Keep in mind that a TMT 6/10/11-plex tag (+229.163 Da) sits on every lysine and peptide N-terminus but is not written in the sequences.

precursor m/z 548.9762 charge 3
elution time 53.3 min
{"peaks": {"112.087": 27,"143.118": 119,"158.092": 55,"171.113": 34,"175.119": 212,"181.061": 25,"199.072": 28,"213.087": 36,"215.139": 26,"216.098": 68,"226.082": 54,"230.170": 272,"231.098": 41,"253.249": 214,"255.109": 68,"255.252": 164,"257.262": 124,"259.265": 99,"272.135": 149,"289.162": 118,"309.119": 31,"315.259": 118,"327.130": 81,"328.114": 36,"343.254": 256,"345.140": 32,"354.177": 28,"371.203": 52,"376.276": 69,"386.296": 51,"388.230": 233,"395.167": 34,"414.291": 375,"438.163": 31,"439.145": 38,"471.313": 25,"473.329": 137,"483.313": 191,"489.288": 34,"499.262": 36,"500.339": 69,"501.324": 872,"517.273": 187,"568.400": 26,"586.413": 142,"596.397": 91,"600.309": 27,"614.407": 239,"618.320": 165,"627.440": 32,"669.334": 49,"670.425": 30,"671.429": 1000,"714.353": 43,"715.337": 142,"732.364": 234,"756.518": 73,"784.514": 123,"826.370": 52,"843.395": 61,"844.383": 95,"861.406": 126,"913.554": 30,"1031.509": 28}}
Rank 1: LASIGLENTEVNR [0.99]
Elemental formula: C67[13C]4H122N19[15N]O24 | Precursor error: +1.4 ppm | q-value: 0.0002 | Neutral mass: 1643.907 Da | Residues whose order the peaks leave open: none
Explained peaks:
  112.087 imm(R-NH3)
  143.118 internal-IG-CO
  158.092 y1-NH3
  171.113 internal-IG
  175.119 y1
  213.087 internal-TE-H2O
  216.098 internal-NT
  230.170 intact tag
  231.098 internal-TE
  272.135 y2-NH3
  289.162 y2
  315.259 a1
  327.130 internal-ENT-H2O
  343.254 b1
  345.140 internal-ENT
  371.203 y3-NH3
  386.296 a2
  388.230 y3
  414.291 b2
  473.329 a3
  483.313 b3-H2O
  499.262 y4-H2O
  501.324 b3
  517.273 y4
  586.413 a4
  596.397 b4-H2O
  600.309 y5-H2O
  614.407 b4
  618.320 y5
  671.429 b5
  714.353 y6-H2O
  715.337 y6-NH3
  732.364 y6
  756.518 a6
  784.514 b6
  843.395 y7-H2O
  844.383 y7-NH3
  861.406 y7
  913.554 b7
  1031.509 y9

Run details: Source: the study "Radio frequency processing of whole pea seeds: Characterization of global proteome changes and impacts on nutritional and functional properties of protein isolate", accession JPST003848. Source organism: Lathyrus oleraceus subsp. oleraceus. Sample conditions: material: seed protein isolate. Protease for the digest: trypsin. Spectrometer: Q Exactive.